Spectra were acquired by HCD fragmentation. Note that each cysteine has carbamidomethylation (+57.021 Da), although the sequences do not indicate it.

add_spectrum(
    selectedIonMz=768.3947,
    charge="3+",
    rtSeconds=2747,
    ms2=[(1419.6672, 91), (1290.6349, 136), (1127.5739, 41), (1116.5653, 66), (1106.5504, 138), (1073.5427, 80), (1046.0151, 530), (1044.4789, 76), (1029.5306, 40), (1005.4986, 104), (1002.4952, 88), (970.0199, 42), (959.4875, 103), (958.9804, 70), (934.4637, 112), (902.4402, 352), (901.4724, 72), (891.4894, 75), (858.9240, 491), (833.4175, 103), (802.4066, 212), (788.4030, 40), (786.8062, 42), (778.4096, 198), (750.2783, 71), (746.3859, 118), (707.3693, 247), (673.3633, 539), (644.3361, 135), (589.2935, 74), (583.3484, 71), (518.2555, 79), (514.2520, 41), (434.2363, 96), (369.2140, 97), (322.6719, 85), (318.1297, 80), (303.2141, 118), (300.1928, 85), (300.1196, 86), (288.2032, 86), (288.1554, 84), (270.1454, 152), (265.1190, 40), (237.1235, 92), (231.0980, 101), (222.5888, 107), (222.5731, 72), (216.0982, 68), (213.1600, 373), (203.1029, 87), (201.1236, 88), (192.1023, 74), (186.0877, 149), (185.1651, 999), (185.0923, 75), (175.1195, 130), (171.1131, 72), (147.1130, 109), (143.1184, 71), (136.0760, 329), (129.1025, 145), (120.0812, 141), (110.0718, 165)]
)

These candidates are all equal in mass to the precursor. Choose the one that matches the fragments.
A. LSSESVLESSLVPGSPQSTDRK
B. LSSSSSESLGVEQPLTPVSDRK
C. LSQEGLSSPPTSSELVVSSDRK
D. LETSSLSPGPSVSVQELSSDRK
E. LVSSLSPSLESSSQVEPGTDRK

E, which is LVSSLSPSLESSSQVEPGTDRK. Matching the b and y ions to the spectrum gives 4 for A, 4 for B, 4 for C, 3 for D and 16 for E.

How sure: almost certain, 99%
Fragment assignments:
ion	m/z
y1-H2O	129.1025
y1	147.1130
int(SP)	185.0923
a2	185.1651
int(SL)	201.1236
b2	213.1600
int(SQ)	216.0982
int(SSL-H2O)	270.1454
int(SSL)	288.1554
b3	300.1928
y2	303.2141
b4-H2O	369.2140
int(PSLES)	514.2520
y6	673.3633
y7	802.4066
y16++	858.9240
y8	901.4724
y17++	902.4402
y18++	958.9804
y18++ isotope	959.4875
y19++	1002.4952
y9	1029.5306
y20++	1046.0151
y10	1116.5653
y12	1290.6349
y13	1419.6672